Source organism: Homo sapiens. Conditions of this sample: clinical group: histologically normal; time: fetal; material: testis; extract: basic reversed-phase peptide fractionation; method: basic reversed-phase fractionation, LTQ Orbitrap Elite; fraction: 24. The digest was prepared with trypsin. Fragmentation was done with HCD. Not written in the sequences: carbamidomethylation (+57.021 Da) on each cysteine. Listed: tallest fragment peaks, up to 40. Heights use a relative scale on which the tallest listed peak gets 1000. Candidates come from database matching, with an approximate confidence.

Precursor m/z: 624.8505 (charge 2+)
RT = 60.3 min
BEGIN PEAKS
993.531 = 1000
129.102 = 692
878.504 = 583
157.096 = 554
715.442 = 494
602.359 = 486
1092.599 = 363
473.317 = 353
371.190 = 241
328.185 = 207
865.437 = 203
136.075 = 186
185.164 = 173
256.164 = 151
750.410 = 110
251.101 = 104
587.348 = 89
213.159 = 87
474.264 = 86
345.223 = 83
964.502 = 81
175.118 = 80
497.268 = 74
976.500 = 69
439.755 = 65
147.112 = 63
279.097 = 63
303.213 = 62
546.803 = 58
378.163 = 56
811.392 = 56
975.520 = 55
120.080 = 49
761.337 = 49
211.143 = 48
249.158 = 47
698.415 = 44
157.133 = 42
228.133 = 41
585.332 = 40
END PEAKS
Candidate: [Carbamyl]-LVDYLEGIRK, probability 99%
PTMs: carbamylation on the N-terminus | Chemical formula: C56H93N15O17 | Monoisotopic mass: 1247.6874 Da | Precursor error: -0.8 ppm | Explained intensity: 79% | Bond coverage: 8 of 9 | Source protein: Cytochrome c oxidase assembly factor 7 (COA7, Q96BR5) | Protein positions: 40-49 | Residues whose order the peaks leave open: G7-I8
Explained peaks: 147.112 -> y(1); 303.213 -> y(2); 473.317 -> y(4); 602.359 -> y(5); 715.442 -> y(6); 878.504 -> y(7); 439.755 -> y(7)++; 993.531 -> y(8); 497.268 -> y(8)++; 1092.599 -> y(9); 546.803 -> y(9)++; 157.096 -> b(1); 256.164 -> b(2); 371.190 -> b(3); 585.332 -> y(5)-NH3; 698.415 -> y(6)-NH3; 975.520 -> y(8)-H2O; 976.500 -> y(8)-NH3; 129.102 -> a(1); 251.101 -> internal DY-CO; 279.097 -> internal DY; 378.163 -> internal VDY; 136.075 -> immonium Y